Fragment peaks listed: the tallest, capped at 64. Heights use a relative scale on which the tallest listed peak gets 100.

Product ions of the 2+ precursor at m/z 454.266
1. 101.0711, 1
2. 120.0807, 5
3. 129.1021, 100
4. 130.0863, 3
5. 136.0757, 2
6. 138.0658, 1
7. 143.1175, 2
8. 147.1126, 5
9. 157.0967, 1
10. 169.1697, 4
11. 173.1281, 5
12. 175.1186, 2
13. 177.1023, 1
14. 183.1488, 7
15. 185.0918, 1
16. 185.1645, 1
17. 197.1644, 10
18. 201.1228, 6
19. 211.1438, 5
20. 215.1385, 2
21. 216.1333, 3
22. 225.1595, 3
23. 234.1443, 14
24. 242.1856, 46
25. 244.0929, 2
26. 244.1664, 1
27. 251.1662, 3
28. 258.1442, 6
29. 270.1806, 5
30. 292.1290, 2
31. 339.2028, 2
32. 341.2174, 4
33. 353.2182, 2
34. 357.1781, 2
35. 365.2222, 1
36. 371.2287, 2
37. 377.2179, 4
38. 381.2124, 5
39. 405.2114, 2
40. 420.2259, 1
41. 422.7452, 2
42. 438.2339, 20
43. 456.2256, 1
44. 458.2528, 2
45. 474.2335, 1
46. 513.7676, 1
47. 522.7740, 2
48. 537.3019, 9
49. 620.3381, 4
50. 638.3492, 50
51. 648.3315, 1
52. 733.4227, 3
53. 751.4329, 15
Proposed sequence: [+57.0215]-VITVGFSK
Assignment confidence: 85%
Alternative assignments: none of these (15%)
Elemental formula: C42H70N10O12
Intensity explained: 82%
Source protein: Coronin-A (corA, P27133)
Protein positions: 228-235
Residues the ladder does not order: none
Peak assignments:
1. 101.0711, 1 <n/a>
2. 120.0807, 5 <F immonium>
3. 129.1021, 100 <a1>
4. 130.0863, 3 <y1-NH3>
5. 136.0757, 2 <n/a>
6. 138.0658, 1 <n/a>
7. 143.1175, 2 <n/a>
8. 147.1126, 5 <y1>
9. 157.0967, 1 <b1>
10. 169.1697, 4 <n/a>
11. 173.1281, 5 <TV-CO internal>
12. 175.1186, 2 <n/a>
13. 177.1023, 1 <n/a>
14. 183.1488, 7 <n/a>
15. 185.0918, 1 <n/a>
16. 185.1645, 1 <n/a>
17. 197.1644, 10 <n/a>
18. 201.1228, 6 <TV internal>
19. 211.1438, 5 <n/a>
20. 215.1385, 2 <IT internal>
21. 216.1333, 3 <y2-H2O>
22. 225.1595, 3 <n/a>
23. 234.1443, 14 <y2>
24. 242.1856, 46 <a2>
25. 244.0929, 2 <n/a>
26. 244.1664, 1 <n/a>
27. 251.1662, 3 <n/a>
28. 258.1442, 6 <TVG internal>
29. 270.1806, 5 <b2>
30. 292.1290, 2 <GFS internal>
31. 339.2028, 2 <n/a>
32. 341.2174, 4 <n/a>
33. 353.2182, 2 <b3-H2O>
34. 357.1781, 2 <n/a>
35. 365.2222, 1 <n/a>
36. 371.2287, 2 <b3>
37. 377.2179, 4 <n/a>
38. 381.2124, 5 <y3>
39. 405.2114, 2 <TVGF internal>
40. 420.2259, 1 <y4-H2O>
41. 422.7452, 2 <n/a>
42. 438.2339, 20 <y4>
43. 456.2256, 1 <n/a>
44. 458.2528, 2 <n/a>
45. 474.2335, 1 <n/a>
46. 513.7676, 1 <n/a>
47. 522.7740, 2 <n/a>
48. 537.3019, 9 <y5>
49. 620.3381, 4 <y6-H2O>
50. 638.3492, 50 <y6>
51. 648.3315, 1 <n/a>
52. 733.4227, 3 <y7-H2O>
53. 751.4329, 15 <y7>

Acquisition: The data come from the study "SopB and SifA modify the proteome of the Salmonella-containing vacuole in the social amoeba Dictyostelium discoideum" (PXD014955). Organisms in this study: Dictyostelium discoideum and Salmonella enterica subsp. enterica serovar Typhimurium str. 14028S. The study asks how the Salmonella Typhimurium effectors SopB and SifA remodel the Salmonella-containing vacuole in the amoeba Dictyostelium discoideum. Fractions enriched in the vacuoles were isolated from amoebae infected with wild-type, sopB or sifA bacteria and analysed by gel-fractionated shotgun proteomics. Experimental condition: fraction: gel slice 5. Enzyme used for proteolysis: trypsin. How were the spectra acquired? On Q Exactive, using HCD.